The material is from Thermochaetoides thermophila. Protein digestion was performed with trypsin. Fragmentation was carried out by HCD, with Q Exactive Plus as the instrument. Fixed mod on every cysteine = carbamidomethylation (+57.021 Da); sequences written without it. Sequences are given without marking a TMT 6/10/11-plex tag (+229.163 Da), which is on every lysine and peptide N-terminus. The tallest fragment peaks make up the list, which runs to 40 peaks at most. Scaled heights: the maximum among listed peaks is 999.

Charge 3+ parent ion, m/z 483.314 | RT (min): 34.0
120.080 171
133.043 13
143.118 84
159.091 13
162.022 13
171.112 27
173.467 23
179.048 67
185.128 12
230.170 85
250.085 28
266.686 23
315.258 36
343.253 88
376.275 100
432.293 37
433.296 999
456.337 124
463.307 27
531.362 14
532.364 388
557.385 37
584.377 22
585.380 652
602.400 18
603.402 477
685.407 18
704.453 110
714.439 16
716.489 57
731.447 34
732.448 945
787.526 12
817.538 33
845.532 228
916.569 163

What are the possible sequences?
ILEFIAVGK [very high]

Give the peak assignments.
120.080 -> imm(F); 143.118 -> int. AV-CO; 171.112 -> int. AV; 185.128 -> int. IA; 230.170 -> cleaved tag; 266.686 -> y3²⁺; 315.258 -> a1; 343.253 -> b1; 376.275 -> y1; 433.296 -> y2; 456.337 -> b2; 532.364 -> y3; 557.385 -> a3; 585.380 -> b3; 603.402 -> y4; 704.453 -> a4; 714.439 -> b4-H2O; 716.489 -> y5; 732.448 -> b4; 817.538 -> a5; 845.532 -> b5; 916.569 -> b6

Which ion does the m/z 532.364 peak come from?
mz=532.364; ion=y3; description=the last 3 residues (VGK), charge 1+